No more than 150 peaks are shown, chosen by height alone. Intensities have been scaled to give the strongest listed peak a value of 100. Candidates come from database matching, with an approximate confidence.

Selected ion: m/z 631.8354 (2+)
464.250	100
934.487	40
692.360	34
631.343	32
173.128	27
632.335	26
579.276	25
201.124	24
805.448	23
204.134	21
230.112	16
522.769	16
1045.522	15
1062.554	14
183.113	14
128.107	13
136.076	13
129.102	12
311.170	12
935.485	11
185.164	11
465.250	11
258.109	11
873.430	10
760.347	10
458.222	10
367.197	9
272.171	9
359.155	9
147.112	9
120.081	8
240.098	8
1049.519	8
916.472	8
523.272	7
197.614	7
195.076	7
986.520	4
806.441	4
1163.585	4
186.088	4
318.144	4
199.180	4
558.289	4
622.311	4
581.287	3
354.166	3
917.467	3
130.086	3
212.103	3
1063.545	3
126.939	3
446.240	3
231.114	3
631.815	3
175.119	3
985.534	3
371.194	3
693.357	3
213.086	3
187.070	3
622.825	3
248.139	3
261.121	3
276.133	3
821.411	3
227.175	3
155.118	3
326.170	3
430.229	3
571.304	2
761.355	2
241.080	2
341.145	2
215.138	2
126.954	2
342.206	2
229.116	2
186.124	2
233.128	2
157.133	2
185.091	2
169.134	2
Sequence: VTQEILDPYGK
Probability correct: 99%
PTMs: none
Molecular formula: C57H91N13O19
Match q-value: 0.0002
Protein's organism: Stylophora pistillata
Residues the ladder does not order: none
Labelled peaks: 464.250 y4, 934.487 y8, 692.360 y6, 173.128 a2, 579.276 y5, 201.124 b2, 805.448 y7, 204.134 y2, 230.112 TQ internal, 522.769 y9-H2O++, 1045.522 y9-NH3, 1062.554 y9, 183.113 b2-H2O, 136.076 immonium Y, 129.102 y1-H2O, 311.170 b3-H2O, 935.485 y8 isotope, 465.250 y4 isotope, 258.109 QE internal, 458.222 b4, 367.197 y3, 359.155 TQE internal, 147.112 y1, 240.098 QE-H2O internal, 916.472 y8-H2O, 523.272 y9-H2O++ isotope, 1163.585 y10, 318.144 PYG internal, 199.180 IL-CO internal, 130.086 y1-NH3, 212.103 TQ-H2O internal, 446.240 y4-H2O, 231.114 TQ internal isotope, 371.194 QEI internal, 213.086 DP internal, 622.825 precursor-H2O++, 261.121 PY internal, 227.175 IL internal, 326.170 LDP internal, 430.229 a4, 571.304 b5, 341.145 TQE-H2O internal, 229.116 LD internal, 186.124 y2-H2O, 233.128 PY-CO internal, 185.091 DP-CO internal

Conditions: The sample analysed here came from Stylophora pistillata. Recorded for this sample: material: whole body tissue; treatment: seawater pCO2 ~940 ppm; time: 62 days; medium: seawater at 28 C; method: Q Exactive HF, label-free. Cleavage enzyme: trypsin. Which fragmentation method? HCD.